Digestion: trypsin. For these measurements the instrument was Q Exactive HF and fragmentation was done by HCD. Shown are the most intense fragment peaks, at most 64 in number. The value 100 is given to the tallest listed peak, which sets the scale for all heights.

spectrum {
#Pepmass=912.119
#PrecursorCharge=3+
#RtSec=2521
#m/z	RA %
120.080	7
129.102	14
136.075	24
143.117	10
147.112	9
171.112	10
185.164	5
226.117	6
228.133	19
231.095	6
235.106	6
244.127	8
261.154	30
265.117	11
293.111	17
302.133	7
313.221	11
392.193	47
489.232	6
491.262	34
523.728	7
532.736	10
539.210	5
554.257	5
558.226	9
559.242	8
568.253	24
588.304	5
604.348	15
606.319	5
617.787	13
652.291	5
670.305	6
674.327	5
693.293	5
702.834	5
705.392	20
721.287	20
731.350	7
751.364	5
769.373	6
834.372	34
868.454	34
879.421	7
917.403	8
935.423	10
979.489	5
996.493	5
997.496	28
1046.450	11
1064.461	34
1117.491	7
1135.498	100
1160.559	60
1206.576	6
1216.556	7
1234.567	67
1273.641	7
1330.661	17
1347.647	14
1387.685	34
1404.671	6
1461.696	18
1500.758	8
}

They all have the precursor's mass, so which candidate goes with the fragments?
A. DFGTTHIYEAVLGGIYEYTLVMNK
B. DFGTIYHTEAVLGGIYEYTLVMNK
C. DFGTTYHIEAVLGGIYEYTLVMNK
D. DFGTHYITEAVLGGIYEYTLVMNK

D = DFGTHYITEAVLGGIYEYTLVMNK. Matched b and y fragment ions: 26 for A, 27 for B, 26 for C and 29 for D.

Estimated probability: 0.99
Matched peaks: 120.080 (immonium F), 129.102 (y(1)-H2O), 136.075 (immonium Y), 143.117 (int AV-CO), 147.112 (y(1)), 171.112 (int AV), 228.133 (int LGG), 231.095 (int TE), 235.106 (a(2)), 244.127 (y(2)-NH3), 261.154 (y(2)), 265.117 (int YT), 293.111 (int YE), 302.133 (int TEA), 392.193 (y(3)), 491.262 (y(4)), 523.728 (b(9)-H2O^2), 532.736 (b(9)^2), 558.226 (b(5)), 559.242 (b(10)-H2O^2), 568.253 (b(10)^2), 604.348 (y(5)), 617.787 (b(11)^2), 674.327 (b(12)^2), 693.293 (a(6)), 702.834 (b(13)^2), 705.392 (y(6)), 721.287 (b(6)), 731.350 (b(14)^2), 834.372 (b(7)), 868.454 (y(7)), 917.403 (b(8)-H2O), 935.423 (b(8)), 979.489 (y(8)-H2O), 997.496 (y(8)), 1046.450 (b(9)-H2O), 1064.461 (b(9)), 1117.491 (b(10)-H2O), 1135.498 (b(10)), 1160.559 (y(9)), 1206.576 (a(11)), 1216.556 (b(11)-H2O), 1234.567 (b(11)), 1273.641 (y(10)), 1330.661 (y(11)), 1347.647 (b(12)), 1387.685 (y(12)), 1404.671 (b(13)), 1461.696 (b(14)), 1500.758 (y(13))